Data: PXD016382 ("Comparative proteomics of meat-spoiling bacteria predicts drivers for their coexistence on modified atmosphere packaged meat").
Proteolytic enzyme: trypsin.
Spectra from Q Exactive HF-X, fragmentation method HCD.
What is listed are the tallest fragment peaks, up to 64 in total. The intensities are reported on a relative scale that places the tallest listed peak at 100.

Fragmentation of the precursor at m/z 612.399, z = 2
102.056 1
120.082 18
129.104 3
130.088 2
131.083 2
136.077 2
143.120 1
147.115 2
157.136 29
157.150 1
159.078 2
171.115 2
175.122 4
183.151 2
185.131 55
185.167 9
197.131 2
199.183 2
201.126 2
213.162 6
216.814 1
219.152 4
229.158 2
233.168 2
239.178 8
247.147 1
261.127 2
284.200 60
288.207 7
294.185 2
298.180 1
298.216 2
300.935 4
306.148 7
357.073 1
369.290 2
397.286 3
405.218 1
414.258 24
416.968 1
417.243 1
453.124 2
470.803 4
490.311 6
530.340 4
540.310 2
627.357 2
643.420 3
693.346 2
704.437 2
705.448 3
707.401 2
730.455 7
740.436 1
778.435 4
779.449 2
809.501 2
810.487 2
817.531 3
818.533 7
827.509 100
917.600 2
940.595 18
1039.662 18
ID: AIVLPSLLEIR
Confidence: 0.99
Other candidates: nothing close
Formula: C57H102N14O15
Theoretical neutral mass: 1222.7649 Da
Share of listed intensity explained: 76%
Cleavages seen: 8 of 10
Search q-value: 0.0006
Source protein: Iron-containing alcohol dehydrogenase (RAK27_15485, A0AAW9K951)
Location: 292-302
Species: Carnobacterium maltaromaticum
Observed mass: 1222.783 Da
Identified fragments: 102.056: immonium E, 157.136: a2, 175.122: y1, 185.131: b2, 185.167: internal-IV-CO, 201.126: internal-SL, 213.162: internal-IV, 284.200: b3, 288.207: y2, 298.180: internal-LPS, 369.290: a4, 397.286: b4, 414.258: y7(2+), 470.803: y8(2+), 530.340: y4, 540.310: internal-PSLLE, 643.420: y5, 730.455: y6, 809.501: y7-H2O, 810.487: y7-NH3, 827.509: y7, 940.595: y8, 1039.662: y9